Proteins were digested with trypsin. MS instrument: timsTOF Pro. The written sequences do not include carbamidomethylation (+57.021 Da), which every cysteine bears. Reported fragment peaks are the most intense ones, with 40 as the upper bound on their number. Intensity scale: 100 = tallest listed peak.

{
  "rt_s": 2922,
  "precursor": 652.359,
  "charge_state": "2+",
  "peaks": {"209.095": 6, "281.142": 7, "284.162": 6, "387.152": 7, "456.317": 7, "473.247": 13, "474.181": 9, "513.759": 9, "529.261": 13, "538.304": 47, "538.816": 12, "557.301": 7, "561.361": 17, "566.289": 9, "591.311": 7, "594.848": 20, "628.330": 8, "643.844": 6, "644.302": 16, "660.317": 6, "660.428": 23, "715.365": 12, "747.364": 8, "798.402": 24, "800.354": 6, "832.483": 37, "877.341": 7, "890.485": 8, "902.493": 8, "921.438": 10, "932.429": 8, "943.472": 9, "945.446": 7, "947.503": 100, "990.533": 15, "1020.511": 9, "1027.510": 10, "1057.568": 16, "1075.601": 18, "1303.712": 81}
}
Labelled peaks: y5 = 561.361 | y6 = 660.428 | y8 = 832.483 | y9 = 947.503 | y10 = 1075.601 | y10++ = 538.304 | y11++ = 594.848 | b5 = 529.261 | b9 = 943.472 | y4-H2O = 456.317 | b10-H2O++ = 513.759 | precursor-NH3++ = 643.844 | precursor = 1303.712 | DGDV internal = 387.152
First choice: DLKDGDVSLTLK
ID confidence: 0.99
Close rivals: none
Formula: C56H98N14O21 | Calculated monoisotopic mass: 1302.7031 Da | Share of listed intensity explained: 61% | Bonds covered: 8 of 11 | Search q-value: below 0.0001 | Precursor neutral mass: 1302.703 Da